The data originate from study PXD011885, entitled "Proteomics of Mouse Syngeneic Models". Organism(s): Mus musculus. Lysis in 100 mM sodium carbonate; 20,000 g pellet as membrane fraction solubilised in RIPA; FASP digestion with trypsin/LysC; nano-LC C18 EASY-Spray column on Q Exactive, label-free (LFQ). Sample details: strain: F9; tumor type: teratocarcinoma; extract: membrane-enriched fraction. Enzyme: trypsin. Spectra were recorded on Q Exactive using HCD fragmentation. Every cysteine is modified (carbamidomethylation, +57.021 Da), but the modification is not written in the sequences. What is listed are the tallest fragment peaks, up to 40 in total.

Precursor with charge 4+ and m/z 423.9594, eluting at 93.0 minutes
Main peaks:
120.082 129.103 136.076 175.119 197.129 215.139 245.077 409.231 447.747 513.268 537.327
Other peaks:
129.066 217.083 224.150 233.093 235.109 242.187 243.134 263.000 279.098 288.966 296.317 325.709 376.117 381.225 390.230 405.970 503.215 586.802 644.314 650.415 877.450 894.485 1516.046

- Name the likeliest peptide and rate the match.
  EIYDFMDELKPHR
ID confidence: near certain, 99%

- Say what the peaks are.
  175.119 → y1
409.231 → y3
537.327 → y4
650.415 → y5
325.709 → y5^2
390.230 → y6^2
894.485 → y7
447.747 → y7^2
513.268 → y8^2
586.802 → y9^2
644.314 → y10^2
243.134 → b2
381.225 → y6-18^2
877.450 → y7-17
503.215 → b4-18
215.139 → a2
217.083 → internal DE-28
242.187 → internal LK
245.077 → internal DE
279.098 → internal YD
376.117 → internal MDE
120.082 → imm(F)
136.076 → imm(Y)

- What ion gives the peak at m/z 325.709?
  The ion observed at m/z 325.709 is y5^2. It represents the last 5 residues (LKPHR), charge 2+.

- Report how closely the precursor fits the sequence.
  m/z (calc) = 423.9567; error = +6.3 ppm.

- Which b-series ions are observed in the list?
  b2.

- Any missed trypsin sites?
  None present.